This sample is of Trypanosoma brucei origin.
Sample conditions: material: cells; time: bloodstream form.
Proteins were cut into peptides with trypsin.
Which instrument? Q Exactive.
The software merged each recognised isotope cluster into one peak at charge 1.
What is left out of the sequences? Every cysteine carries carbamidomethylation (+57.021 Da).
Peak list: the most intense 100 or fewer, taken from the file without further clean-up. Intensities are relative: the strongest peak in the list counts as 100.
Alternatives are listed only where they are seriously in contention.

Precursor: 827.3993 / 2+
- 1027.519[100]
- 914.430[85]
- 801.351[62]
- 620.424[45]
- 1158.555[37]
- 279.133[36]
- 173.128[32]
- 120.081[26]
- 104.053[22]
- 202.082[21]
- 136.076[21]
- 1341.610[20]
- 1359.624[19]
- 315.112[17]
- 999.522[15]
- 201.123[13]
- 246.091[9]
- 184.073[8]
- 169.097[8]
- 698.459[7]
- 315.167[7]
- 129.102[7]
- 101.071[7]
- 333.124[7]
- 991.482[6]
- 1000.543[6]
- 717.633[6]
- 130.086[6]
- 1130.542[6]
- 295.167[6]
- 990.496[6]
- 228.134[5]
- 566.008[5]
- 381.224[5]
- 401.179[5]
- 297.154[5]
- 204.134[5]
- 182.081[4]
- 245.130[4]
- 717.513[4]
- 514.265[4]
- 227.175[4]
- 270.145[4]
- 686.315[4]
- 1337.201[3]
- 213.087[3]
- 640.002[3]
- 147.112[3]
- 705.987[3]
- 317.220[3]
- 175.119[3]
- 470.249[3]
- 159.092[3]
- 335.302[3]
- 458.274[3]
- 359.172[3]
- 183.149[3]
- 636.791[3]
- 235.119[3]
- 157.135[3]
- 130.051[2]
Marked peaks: y_1 (182.081); y_2 (295.167); b_4 (470.249); b_6 (686.315); b_7 (801.351); b_7++ (401.179); b_8 (914.430); b_9 (1027.519); b_9++ (514.265); b_10 (1158.555); b_11++ (636.791); b_12 (1359.624); b_12-H2O (1341.610); a_9 (999.522); internal SL-CO (173.128); internal NS-H2O (184.073); internal SL (201.123); internal NS (202.082); internal IL (227.175); internal LM (245.130); internal MN (246.091); internal NSL-H2O (297.154); internal MNS-H2O (315.112); internal NSL (315.167); internal MNS (333.124); internal LMN (359.172); imm Q (101.071); imm M (104.053); imm Y (136.076)
Top hit: RAQNSEDILMNSLY (0.99)
PTMs: none | Chemical formula: C69H112N20O25S | Precursor error: +0.7 ppm | Bond coverage: 9 of 13 | Protein: Acetyl-CoA carboxylase, putative (Tb08.10K10.720, Q57YR7) | Protein positions: 1337-1350 | Neutral mass: 1652.784 Da